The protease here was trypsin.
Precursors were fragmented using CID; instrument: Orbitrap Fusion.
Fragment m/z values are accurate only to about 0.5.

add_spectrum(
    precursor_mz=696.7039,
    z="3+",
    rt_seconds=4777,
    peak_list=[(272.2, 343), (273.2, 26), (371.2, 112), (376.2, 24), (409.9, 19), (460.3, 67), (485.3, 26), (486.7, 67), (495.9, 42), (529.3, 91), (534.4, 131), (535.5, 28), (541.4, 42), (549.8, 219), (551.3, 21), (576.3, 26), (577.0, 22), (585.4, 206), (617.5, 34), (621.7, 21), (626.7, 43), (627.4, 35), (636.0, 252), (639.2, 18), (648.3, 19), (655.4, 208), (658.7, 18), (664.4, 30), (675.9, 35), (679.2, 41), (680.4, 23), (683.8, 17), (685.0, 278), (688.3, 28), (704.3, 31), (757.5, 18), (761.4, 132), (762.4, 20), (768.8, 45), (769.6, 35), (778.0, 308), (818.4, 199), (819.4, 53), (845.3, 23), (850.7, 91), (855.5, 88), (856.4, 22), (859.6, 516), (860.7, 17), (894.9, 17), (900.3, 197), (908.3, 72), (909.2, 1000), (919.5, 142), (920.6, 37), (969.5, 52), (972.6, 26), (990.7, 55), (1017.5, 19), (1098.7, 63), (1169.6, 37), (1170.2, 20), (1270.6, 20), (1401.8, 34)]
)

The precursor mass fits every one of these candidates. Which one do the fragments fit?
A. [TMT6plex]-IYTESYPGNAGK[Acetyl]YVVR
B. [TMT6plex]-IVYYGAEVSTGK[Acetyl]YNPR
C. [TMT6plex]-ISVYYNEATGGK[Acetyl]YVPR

Select C ([TMT6plex]-ISVYYNEATGGK[Acetyl]YVPR).

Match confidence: secure, 99%
Labelled peaks: y2 (272.2); y3 (371.2); y8++ (460.3); y9-H2O++ (486.7); y9++ (495.9); b3 (529.3); y4 (534.4); y4 iso1 (535.5); b7++ (549.8); y10-H2O++ (551.3); b8-H2O++ (576.3); b8++ (585.4); y11++ (617.5); b9++ (636.0); b10-H2O++ (655.4); y5 (704.3); y6 (761.4); y6 iso1 (762.4); b12++ (778.0); y7 (818.4); y7 iso1 (819.4); b13-H2O++ (850.7); b5 (855.5); b5 iso1 (856.4); b13++ (859.6); b14-H2O++ or b14-NH3++ (900.3); b14++ (909.2); y8 (919.5); y8 iso1 (920.6); b6 (969.5); y9 (990.7); b7 (1098.7); b8 (1169.6); b9 (1270.6)